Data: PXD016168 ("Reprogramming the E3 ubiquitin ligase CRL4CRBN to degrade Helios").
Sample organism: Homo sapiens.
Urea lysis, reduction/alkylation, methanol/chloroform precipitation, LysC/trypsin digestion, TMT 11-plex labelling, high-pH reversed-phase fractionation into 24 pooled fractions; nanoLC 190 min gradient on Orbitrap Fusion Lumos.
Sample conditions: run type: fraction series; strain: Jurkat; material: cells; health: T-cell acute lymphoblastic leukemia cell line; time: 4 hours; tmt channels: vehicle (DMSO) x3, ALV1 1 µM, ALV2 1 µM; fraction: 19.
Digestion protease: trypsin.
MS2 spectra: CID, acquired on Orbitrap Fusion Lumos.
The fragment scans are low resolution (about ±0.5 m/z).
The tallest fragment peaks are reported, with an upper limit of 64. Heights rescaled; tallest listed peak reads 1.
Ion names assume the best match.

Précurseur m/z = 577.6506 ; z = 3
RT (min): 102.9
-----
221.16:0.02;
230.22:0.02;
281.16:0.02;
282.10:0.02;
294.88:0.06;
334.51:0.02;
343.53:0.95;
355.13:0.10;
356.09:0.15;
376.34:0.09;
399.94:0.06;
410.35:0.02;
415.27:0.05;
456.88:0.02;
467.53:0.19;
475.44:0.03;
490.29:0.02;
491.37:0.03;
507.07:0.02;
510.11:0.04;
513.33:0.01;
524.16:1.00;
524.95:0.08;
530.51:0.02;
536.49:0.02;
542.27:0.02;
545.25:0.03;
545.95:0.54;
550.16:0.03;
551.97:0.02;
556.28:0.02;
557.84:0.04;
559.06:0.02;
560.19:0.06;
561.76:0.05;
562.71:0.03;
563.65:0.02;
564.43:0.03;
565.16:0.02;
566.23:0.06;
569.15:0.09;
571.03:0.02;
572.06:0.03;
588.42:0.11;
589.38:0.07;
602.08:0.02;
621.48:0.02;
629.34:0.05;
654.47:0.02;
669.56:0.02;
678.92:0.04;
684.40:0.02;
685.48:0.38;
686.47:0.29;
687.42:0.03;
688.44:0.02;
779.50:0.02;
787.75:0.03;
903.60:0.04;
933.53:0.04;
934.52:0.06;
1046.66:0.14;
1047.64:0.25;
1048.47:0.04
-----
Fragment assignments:
m/z 376.34: y1 +K[+229.1629]
m/z 491.37: y2 +D
m/z 588.42: y3 +P
m/z 294.88: y3++
m/z 685.48: y4 +P
m/z 343.53: y4++
m/z 399.94: y5++ +L
m/z 456.88: y6++ +N
m/z 410.35: b5++
m/z 933.53: b6 +N
m/z 467.53: b6++
m/z 1046.66: b7 +L
m/z 524.16: b7++
ID: [+229.1629]-ALNC[+57.0215]MNLPPDK[+229.1629] [99%]
Mods: a TMT 6/10/11-plex tag on the N-terminus, carbamidomethylation on C4 and a TMT 6/10/11-plex tag on K11
Elemental formula: C69[13C]8H129N17[15N]2O21S2
Calculated monoisotopic mass: 1729.9261 Da
Mass error: +2.2 ppm
Share of listed intensity explained: 53%
Cleavages seen: 6 of 10
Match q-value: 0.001
Protein match: Formin-like protein 1 (FMNL1, O95466)
Taxon: Homo sapiens